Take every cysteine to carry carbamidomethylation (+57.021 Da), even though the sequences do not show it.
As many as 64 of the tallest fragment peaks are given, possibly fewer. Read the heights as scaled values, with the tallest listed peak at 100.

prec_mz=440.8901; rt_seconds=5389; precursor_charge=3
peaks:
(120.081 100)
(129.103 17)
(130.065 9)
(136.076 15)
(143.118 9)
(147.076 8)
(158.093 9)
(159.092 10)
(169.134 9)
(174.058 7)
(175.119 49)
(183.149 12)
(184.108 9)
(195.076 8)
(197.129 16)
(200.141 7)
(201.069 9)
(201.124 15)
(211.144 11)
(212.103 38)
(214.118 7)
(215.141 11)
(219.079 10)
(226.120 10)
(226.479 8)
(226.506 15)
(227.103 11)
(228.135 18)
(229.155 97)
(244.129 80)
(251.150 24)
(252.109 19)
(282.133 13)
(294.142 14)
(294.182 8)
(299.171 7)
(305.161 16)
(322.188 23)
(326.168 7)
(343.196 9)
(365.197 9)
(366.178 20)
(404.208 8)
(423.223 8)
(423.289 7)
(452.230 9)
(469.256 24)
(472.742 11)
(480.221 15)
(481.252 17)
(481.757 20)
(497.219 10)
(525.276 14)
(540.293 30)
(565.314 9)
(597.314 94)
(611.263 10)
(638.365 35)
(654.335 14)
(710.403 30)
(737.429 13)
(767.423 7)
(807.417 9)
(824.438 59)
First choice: MDLHNIGAFFR
Chance of being right: 99%
Elemental formula: C60H89N17O15S; Calculated monoisotopic mass: 1319.6445 Da; Share of listed intensity explained: 51%
Fragment matches: immonium F at 120.08, y1-NH3 at 158.09, y1 at 175.12, int NI-CO at 200.14, a2 at 219.08, int NI at 228.14, int LH at 251.15, int HN at 252.11, y2-NH3 at 305.16, y2 at 322.19, int DLH at 366.18, y7-NH3^2 at 404.21, y3-NH3 at 452.23, y3 at 469.26, y8-NH3^2 at 472.74, int DLHN at 480.22, y8^2 at 481.25, y8^2+i at 481.76, b4 at 497.22, y4 at 540.29, y5 at 597.31, b5 at 611.26, y6 at 710.40, y7-NH3 at 807.42, y7 at 824.44

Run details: The sample was taken from Sporothrix sp. Cleaved with trypsin. Fragmentation was carried out by HCD, with Orbitrap Exploris 480 as the instrument.